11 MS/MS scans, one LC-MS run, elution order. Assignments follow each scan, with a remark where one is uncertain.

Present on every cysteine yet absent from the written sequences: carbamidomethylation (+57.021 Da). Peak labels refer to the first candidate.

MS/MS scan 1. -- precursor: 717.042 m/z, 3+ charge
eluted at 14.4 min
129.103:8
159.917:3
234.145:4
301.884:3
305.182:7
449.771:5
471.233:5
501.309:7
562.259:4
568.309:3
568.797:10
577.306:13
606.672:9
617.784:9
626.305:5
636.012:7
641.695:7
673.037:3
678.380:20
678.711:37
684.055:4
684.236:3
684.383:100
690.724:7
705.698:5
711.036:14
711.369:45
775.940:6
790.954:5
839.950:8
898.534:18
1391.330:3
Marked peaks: 684.383 = precursor-H3PO4^3 | 711.369 = precursor-NH3^3 | 898.534 = y9 | 711.036 = precursor-H2O^3 | 577.306 = b10-H3PO4^2 | 617.784 = b10-NH3^2 | 839.950 = y15^2 | 129.103 = y1-H2O | 501.309 = y5 | 305.182 = y3 | 449.771 = y9^2 | 626.305 = b10^2 | 471.233 = b4 | 790.954 = y15-H3PO4^2 | 562.259 = b9^2 | 234.145 = y2
Top candidate: QRADSRES[Phospho]LKPATKPVASK
Confidence in the match: 0.45
Could also be: QRADS[Phospho]RESLKPATKPVASK (0.40); none of these (0.15)
Measured neutral mass: 2148.104 Da

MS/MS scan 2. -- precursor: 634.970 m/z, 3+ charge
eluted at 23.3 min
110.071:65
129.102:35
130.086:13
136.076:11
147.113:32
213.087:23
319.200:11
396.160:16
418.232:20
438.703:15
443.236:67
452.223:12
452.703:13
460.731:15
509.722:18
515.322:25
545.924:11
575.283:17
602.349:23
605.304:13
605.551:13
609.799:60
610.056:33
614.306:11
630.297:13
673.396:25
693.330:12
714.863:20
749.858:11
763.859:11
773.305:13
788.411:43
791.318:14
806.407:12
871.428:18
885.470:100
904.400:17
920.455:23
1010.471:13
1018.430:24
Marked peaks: 885.470 = y9 | 443.236 = y9^2 | 110.071 = imm. H | 788.411 = y8 | 129.102 = y1-H2O | 147.113 = y1 | 515.322 = y5 | 673.396 = y7 | 1018.430 = b9 | 920.455 = b9-H3PO4 | 213.087 = int PD | 602.349 = y6 | 509.722 = b9^2 | 904.400 = b8 | 396.160 = b7^2 | 460.731 = b9-H3PO4^2 | 791.318 = b7 | 452.703 = b8^2 | 773.305 = b7-H2O | 130.086 = y1-NH3 | 693.330 = b7-H3PO4 | 806.407 = b8-H3PO4 | 319.200 = y3
Top candidate: KSHSS[Phospho]PSLNPDASPVTAK
Confidence in the match: 0.65
Could also be: KSHS[Phospho]SPSLNPDASPVTAK (0.20); KS[Phospho]HSSPSLNPDASPVTAK (0.10)
Measured neutral mass: 1901.888 Da

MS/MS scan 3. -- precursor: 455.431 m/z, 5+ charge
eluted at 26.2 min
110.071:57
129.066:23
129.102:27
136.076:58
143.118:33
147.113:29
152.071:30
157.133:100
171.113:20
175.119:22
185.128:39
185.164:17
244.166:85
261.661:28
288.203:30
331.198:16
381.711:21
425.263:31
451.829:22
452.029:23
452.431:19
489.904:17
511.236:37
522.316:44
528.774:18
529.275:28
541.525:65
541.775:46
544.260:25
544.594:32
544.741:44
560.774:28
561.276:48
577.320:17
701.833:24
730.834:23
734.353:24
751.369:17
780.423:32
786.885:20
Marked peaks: -
Top candidate: none found
Measured neutral mass: 2272.119 Da

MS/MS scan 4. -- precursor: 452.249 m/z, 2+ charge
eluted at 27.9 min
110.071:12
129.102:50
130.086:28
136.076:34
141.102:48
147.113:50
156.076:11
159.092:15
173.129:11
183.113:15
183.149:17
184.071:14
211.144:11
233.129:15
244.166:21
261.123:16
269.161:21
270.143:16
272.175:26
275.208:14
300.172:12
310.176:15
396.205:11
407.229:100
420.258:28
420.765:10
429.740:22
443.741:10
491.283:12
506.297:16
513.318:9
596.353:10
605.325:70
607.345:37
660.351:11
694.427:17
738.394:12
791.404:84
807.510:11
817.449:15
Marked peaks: 407.229 = y3 | 129.102 = y1-H2O | 147.113 = y1 | 607.345 = y5 | 136.076 = imm. Y | 130.086 = y1-NH3 | 269.161 = a3 | 506.297 = y4 | 310.176 = y2 | 184.071 = b2 | 156.076 = a2 | 443.741 = precursor-NH3^2
Top candidate: NS[Dehydrated]ITVPYK
Confidence in the match: 0.85
Could also be: none of these (0.15)
Elemental formula: C42H66N10O12; Bonds covered: 6 of 7; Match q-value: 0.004; Measured neutral mass: 902.483 Da

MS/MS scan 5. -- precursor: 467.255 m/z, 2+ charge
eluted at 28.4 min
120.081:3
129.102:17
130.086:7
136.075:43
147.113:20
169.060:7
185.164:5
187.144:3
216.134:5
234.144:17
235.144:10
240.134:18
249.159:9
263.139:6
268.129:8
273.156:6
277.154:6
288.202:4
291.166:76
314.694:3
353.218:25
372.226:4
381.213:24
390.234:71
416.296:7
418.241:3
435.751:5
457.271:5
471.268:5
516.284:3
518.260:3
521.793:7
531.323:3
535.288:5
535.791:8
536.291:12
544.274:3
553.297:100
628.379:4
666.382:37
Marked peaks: 553.297 = y5 | 291.166 = y3 | 390.234 = y4 | 136.075 = imm. Y | 666.382 = y6 | 353.218 = a4 | 381.213 = b4 | 147.113 = y1 | 240.134 = a3 | 129.102 = y1-H2O | 234.144 = y2 | 235.144 = int YV-CO | 268.129 = b3 | 169.060 = b2 | 130.086 = y1-NH3 | 263.139 = int YV | 277.154 = y5^2 | 273.156 = y3-H2O | 216.134 = y2-H2O | 535.288 = y5-H2O | 372.226 = y4-H2O | 544.274 = b5 | 516.284 = a5
Top candidate: [Glu->pyro-Glu]-EGVLYVGSK
Confidence in the match: 0.75
Could also be: none of these (0.25)
Measured neutral mass: 932.495 Da

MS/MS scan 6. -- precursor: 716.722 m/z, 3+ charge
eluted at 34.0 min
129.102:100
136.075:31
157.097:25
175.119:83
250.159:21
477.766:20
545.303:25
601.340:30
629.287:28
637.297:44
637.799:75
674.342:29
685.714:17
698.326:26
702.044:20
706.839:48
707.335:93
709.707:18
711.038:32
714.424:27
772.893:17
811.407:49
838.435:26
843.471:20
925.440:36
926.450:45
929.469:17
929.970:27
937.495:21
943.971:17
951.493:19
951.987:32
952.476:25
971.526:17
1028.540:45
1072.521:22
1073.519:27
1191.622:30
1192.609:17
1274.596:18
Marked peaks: 175.119 = y1 | 1028.540 = y10 | 951.987 = y17^2+i | 136.075 = imm. Y | 601.340 = y5 | 1191.622 = y11 | 714.424 = y6 | 929.970 = b17^2+i | 838.435 = b7-NH3 | 937.495 = b8-NH3 | 250.159 = b4^2 | 477.766 = b8^2 | 843.471 = y7 | 951.493 = y17^2 | 709.707 = precursor-H2O^3 | 772.893 = b14^2 | 971.526 = y9 | 929.469 = b17^2
Top candidate: SRVRPCVVYGGAEIGQQIR picked at isotope +3
Confidence in the match: 0.99
Elemental formula: C91H153N31O27S; Bonds covered: 10 of 18; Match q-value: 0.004; Measured neutral mass: 2147.144 Da (M+3 peak)

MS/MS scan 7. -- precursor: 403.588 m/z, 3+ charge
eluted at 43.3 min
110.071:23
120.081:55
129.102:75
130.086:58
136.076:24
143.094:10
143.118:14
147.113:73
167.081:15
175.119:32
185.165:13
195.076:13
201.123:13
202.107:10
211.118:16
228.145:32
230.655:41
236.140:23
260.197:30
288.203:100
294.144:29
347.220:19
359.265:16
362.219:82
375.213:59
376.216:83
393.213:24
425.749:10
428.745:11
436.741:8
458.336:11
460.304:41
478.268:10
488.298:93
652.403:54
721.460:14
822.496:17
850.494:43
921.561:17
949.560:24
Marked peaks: 488.298 = b4 | 376.216 = b7^2 | 129.102 = y1-H2O | 147.113 = y1 | 375.213 = b3 | 130.086 = y1-NH3 | 120.081 = imm. F | 850.494 = b8 | 460.304 = a4 | 228.145 = b2 | 260.197 = y2 | 949.560 = b9 | 236.140 = b4-NH3^2 | 347.220 = a3 | 822.496 = a8 | 921.561 = a9 | 211.118 = b2-NH3 | 359.265 = y3 | 167.081 = int PS[Dehydrated] | 721.460 = y7 | 458.336 = y4 | 425.749 = b8^2
Top candidate: ARFLPS[Dehydrated]PVVIK
Confidence in the match: 0.85
Could also be: none of these (0.15)
Elemental formula: C59H97N15O12; Bonds covered: 7 of 10; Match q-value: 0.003; Measured neutral mass: 1207.742 Da

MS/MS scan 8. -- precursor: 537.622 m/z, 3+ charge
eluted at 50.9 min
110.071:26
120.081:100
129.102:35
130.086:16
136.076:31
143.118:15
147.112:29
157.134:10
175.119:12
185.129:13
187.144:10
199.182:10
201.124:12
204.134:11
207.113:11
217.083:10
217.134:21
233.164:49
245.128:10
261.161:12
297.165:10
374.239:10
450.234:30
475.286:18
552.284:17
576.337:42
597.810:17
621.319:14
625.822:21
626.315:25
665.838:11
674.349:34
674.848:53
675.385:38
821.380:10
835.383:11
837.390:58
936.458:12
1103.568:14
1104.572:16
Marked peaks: 120.081 = imm. F | 837.390 = b7 | 576.337 = y5 | 129.102 = y1-H2O | 147.112 = y1 | 475.286 = y4 | 130.086 = y1-NH3 | 621.319 = b5 | 936.458 = b8 | 374.239 = y3
Top candidate: FRGP[Oxidation]FTDVVTTNLK
Confidence in the match: 0.70
Could also be: none of these (0.30)
Measured neutral mass: 1609.844 Da

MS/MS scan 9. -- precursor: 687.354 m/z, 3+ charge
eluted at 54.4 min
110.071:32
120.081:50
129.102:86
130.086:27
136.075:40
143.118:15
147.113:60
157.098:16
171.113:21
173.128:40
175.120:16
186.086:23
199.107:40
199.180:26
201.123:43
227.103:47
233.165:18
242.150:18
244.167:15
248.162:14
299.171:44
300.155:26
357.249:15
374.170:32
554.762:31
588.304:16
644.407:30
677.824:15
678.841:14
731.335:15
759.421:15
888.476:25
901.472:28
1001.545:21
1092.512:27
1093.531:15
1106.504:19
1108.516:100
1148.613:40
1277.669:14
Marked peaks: 1108.516 = y9 | 120.081 = imm. F | 299.171 = b3 | 136.075 = imm. Y | 110.071 = imm. H | 554.762 = y9^2 | 300.155 = int GEI | 171.113 = b2 | 175.120 = y1 | 143.118 = a2
Top candidate: IGQLQGEIIPTSFYH[Oxidation]QGR
Confidence in the match: 0.20
Could also be: IGQLQGEIIP[Oxidation]TSFYHQGR (0.15); none of these (0.65)
Measured neutral mass: 2059.040 Da

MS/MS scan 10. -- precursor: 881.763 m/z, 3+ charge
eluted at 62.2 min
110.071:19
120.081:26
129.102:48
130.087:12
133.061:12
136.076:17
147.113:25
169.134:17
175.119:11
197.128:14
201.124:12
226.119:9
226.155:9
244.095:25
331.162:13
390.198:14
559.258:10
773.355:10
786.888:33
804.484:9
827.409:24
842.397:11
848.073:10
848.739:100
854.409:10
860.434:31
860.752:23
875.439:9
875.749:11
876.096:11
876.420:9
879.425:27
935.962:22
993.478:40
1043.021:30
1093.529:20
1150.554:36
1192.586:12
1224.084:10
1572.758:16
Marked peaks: 848.739 = y22^3 | 129.102 = y1-H2O | 993.478 = y17^2 | 1150.554 = y20^2 | 786.888 = y13^2 | 860.434 = precursor-CH4SO^3 | 1043.021 = y18^2 | 879.425 = y15^2 | 244.095 = int GGE | 147.113 = y1 | 827.409 = int PIEEW[Oxidation]R | 935.962 = y16^2 | 1093.529 = y19^2 | 169.134 = a2 | 1572.758 = y13 | 197.128 = b2 | 390.198 = y4 | 130.087 = y1-NH3 | 201.124 = int TV | 876.096 = precursor-NH3^3 | 842.397 = y14-NH3^2 | 875.749 = precursor-H2O^3 | 559.258 = b5 | 1224.084 = y21^2 | 773.355 = b7 | 226.119 = int QP
Top candidate: VPM[Oxidation]NTVDLGQPIEEW[Oxidation]RDLQGGEK
Confidence in the match: 0.30
Could also be: VPM[Oxidation]NTVDLGQP[Oxidation]IEEWRDLQGGEK (0.05); none of these (0.65)
Measured neutral mass: 2642.267 Da

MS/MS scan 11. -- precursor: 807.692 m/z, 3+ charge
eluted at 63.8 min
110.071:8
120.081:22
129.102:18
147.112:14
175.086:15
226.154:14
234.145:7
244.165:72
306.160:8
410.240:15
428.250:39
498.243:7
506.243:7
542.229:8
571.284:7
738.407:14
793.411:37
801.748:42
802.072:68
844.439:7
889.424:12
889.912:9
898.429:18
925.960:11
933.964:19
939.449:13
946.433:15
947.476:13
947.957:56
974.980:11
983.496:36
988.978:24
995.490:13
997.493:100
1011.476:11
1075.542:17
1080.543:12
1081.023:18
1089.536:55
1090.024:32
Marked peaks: 120.081 = imm. F | 898.429 = y8 | 129.102 = y1-H2O | 147.112 = y1 | 995.490 = y9 | 110.071 = imm. H | 542.229 = b8^2 | 234.145 = y2 | 498.243 = y9^2
Top candidate: FW[Oxidation]AHEHW[Oxidation]GLDDPADVMTFSK
Confidence in the match: 0.15
Could also be: FW[Oxidation]AH[Oxidation]EHWGLDDPADVMTFSK (0.05); FW[Oxidation]AHEH[Oxidation]WGLDDPADVMTFSK (0.05); FWAH[Oxidation]EHW[Oxidation]GLDDPADVMTFSK (0.05); none of these (0.70)
Measured neutral mass: 2420.054 Da

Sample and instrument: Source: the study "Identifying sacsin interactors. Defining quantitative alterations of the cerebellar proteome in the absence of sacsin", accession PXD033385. The study's record names Homo sapiens and Mus musculus. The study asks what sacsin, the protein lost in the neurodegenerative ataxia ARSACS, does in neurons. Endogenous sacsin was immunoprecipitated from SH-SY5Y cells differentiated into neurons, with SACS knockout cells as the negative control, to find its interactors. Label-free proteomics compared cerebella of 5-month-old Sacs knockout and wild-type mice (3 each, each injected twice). Mouse cerebellum lysed in 8 M urea, in-solution trypsin digestion, label-free nLC-ESI-MS/MS on Orbitrap Exploris 480; sacsin immunoprecipitation eluates from differentiated SH-SY5Y cells analysed on Q Exactive HF. Enzyme used for proteolysis: trypsin. MS2 fragmentation method: HCD.